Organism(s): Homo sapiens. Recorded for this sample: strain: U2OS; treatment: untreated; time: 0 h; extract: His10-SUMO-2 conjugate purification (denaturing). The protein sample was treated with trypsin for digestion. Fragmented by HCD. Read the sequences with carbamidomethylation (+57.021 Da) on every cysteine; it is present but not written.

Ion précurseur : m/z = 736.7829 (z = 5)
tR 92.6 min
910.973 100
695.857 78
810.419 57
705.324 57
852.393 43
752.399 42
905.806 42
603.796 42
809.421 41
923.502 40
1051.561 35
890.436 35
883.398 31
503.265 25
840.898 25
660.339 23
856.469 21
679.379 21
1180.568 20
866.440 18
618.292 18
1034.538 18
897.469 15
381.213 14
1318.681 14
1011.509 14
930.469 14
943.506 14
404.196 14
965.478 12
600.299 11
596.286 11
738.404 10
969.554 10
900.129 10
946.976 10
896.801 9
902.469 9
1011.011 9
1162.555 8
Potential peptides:
  VQRPRCFFDIAINNQPAGRVVFELFSDVCPK	strong
Chemical formula: C165H255N47O45S2
Calculated monoisotopic mass: 3678.8552 Da
Precursor error: +6.2 ppm
Share of listed intensity explained: 57%
Bonds covered: 13 of 30
Protein's organism: Homo sapiens
Measured neutral mass: 3678.878 Da
Fragment ions: 404.196 is y3 | 503.265 is y4 | 603.796 is b9^2+ | 618.292 is y5 | 660.339 is b10^2+ | 695.857 is b11^2+ | 705.324 is y6 | 752.399 is b12^2+ | 809.421 is b13^2+ | 852.393 is y7 | 866.440 is b14^2+ | 902.469 is y16-NH3^2+ | 905.806 is b23^3+ | 910.973 is y16^2+ | 930.469 is b15^2+ | 943.506 is b24^3+ | 965.478 is y8